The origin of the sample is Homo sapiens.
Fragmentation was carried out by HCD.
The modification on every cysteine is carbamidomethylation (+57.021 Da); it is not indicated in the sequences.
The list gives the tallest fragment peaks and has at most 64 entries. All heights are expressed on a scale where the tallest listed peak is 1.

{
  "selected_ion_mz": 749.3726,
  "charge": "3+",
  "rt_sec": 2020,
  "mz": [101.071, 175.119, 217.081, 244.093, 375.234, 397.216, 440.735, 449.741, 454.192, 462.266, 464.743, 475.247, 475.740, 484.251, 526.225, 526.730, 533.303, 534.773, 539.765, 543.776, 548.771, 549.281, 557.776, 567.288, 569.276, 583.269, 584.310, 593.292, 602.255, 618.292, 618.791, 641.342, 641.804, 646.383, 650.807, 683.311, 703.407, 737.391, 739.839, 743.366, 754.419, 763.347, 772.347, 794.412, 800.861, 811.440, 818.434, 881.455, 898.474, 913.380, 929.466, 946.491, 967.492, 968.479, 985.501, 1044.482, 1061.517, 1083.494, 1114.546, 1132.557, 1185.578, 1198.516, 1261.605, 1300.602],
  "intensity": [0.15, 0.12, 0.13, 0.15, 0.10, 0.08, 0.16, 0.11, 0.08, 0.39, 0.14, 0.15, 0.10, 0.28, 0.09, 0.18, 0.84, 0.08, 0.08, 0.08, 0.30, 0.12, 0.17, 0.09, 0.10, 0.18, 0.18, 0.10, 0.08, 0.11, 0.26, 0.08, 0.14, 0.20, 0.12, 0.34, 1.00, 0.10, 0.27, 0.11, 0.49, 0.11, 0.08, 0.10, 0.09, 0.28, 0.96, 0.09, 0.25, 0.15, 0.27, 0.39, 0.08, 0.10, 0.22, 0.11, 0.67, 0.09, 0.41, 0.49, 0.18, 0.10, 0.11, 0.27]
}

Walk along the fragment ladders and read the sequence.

The precursor sits at m/z 749.3726 with charge 3+, so the neutral mass is 2245.096 Da.

Stepping through the y ions from the C-terminus, beginning from water plus a proton (19.018):
y1 175.119: +156.101 = R
y3 375.234: +200.115 = a gap consistent with L/I + S, or T + V
y4 462.266: +87.032 = S
y5 533.303: +71.037 = A
y6 646.383: +113.080 = L/I
y7 703.407: +57.024 = G
y8 818.434: +115.027 = D
y9 946.491: +128.057 = Q
y10 1061.517: +115.026 = D
y11 1132.557: +71.040 = A
y12 1261.605: +129.048 = E
From the final y ion to the whole peptide (MH+): 984.50 = an unread stretch

Take a proton (1.007) as the start and read the b series from the N-terminus:
b 584.310: +583.303 = an unread stretch
b 641.342: +57.032 = G
b 754.419: +113.077 = L/I
b 811.440: +57.021 = G
b 898.474: +87.034 = S
b 985.501: +87.027 = S
b 1114.546: +129.045 = E
b 1185.578: +71.032 = A
b 1300.602: +115.024 = D

Combined: (583.303 Da)GLGSSEADQDGLAS(200.115 Da)R. These steps give only the mass of each gap. L stands for leucine or isoleucine, which have the same mass.

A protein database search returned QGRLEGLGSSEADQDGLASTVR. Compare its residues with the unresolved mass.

583.303 Da is QGRLE, whose residues add up to 583.308.
200.115 Da is TV, whose residues add up to 200.116.
Total: 2245.093 Da calculated, 2245.096 Da from the precursor.

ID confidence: firm
Annotation:
703.407	y7
818.434	y8
533.303	y5
1061.517	y10
1132.557	y11
754.419	b7
1114.546	b11
462.266	y4
946.491	y9
548.771	b11-H2O²⁺
484.251	b10-H2O²⁺
811.440	b8
929.466	y9-NH3
1300.602	b13
898.474	b9
985.501	b10
646.383	y6
1185.578	b12
584.310	b5
557.776	b11²⁺
440.735	b9-H2O²⁺
244.093	int(DQ)
101.071	a1
641.804	b13-H2O²⁺
464.743	y9-H2O²⁺
217.081	int(SE)
650.807	b13²⁺
175.119	y1
1261.605	y12
449.741	b9²⁺
743.366	precursor-H2O³⁺
763.347	b15-H2O²⁺
1044.482	y10-NH3
737.391	b7-NH3
794.412	b8-NH3
375.234	y3
968.479	b10-NH3
593.292	b12²⁺
567.288	b5-NH3
881.455	b9-NH3
800.861	b16²⁺
772.347	b15²⁺
967.492	b10-H2O
641.342	b6
397.216	b8-H2O²⁺